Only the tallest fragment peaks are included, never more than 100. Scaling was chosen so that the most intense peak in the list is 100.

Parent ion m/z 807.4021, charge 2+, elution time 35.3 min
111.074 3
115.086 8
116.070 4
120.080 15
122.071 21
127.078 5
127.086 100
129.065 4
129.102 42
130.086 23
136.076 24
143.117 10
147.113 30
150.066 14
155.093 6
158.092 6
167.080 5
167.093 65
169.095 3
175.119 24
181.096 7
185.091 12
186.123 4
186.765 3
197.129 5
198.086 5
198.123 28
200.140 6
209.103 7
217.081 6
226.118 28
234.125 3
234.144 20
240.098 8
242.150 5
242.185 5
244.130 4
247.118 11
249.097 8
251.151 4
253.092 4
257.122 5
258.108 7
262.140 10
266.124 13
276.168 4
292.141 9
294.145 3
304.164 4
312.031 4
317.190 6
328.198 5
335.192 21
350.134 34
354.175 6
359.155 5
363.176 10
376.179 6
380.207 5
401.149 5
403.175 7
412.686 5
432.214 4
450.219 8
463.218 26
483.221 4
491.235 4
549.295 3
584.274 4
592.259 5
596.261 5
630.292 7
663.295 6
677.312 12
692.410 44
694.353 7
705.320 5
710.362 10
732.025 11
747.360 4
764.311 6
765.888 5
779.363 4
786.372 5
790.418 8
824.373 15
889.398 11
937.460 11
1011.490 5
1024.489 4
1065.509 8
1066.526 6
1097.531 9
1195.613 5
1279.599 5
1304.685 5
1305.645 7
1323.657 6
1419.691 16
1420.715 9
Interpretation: [Carbamidomethyl]-HPQQEFLQVDTSK (toss-up); else H[Carbamidomethyl]PQQEFLQVDTSK (long shot)
The site of the modification is ambiguous.
Protein's organism: Escherichia coli
Observed mass: 1612.790 Da
What each peak is, assuming the first:
a1: 167.093
y1-H2O: 129.102
y1: 147.113
y1-NH3: 130.086
y3: 335.192
y2: 234.144
y12: 1419.691
b6: 824.373
F immonium: 120.080
b5: 677.312
b7: 937.460
y12^2: 710.362
b2: 292.141
b8: 1065.509
y7: 790.418
y4: 450.219
b3-NH3: 403.175
int. PQQEF: 630.292
y11-NH3: 1305.645
y9: 1066.526
int. PQQ: 354.175
b6^2: 412.686
b10: 1279.599
y4-H2O: 432.214
int. PQQE: 483.221
y5: 549.295

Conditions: The biological source of the sample is Escherichia coli. Cleavage enzyme: trypsin. The spectra come from Q Exactive, and fragmentation was by HCD.